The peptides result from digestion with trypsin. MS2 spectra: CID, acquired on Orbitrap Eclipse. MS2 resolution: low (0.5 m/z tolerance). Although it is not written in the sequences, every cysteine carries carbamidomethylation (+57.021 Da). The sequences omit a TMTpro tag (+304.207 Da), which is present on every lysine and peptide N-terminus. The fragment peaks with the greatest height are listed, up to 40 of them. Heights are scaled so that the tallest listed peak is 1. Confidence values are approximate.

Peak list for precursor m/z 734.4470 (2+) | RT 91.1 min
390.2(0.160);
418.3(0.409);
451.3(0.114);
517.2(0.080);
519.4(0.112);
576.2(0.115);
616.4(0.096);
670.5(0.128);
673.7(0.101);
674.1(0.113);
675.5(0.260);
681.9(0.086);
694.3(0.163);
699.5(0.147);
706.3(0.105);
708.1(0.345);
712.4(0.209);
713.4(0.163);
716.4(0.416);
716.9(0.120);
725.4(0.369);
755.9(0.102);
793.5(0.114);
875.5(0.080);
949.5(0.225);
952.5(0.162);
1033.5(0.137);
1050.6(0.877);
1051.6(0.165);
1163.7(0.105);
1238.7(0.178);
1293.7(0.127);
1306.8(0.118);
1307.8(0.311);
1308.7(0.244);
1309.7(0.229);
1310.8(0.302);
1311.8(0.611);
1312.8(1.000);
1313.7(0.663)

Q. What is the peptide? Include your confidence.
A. ITGVSLGTFLR
Match confidence: 99%

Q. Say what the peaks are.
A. a1 (390.2) | b1 (418.3) | b2 (519.4) | b4 (675.5) | y6 (706.3) | prec-H2O 2+ (725.4) | y7 (793.5) | b6 (875.5) | y9 (949.5) | b8 or y10-NH3 (1033.5) | y10 (1050.6) | y10 M+1 (1051.6) | b10 (1293.7)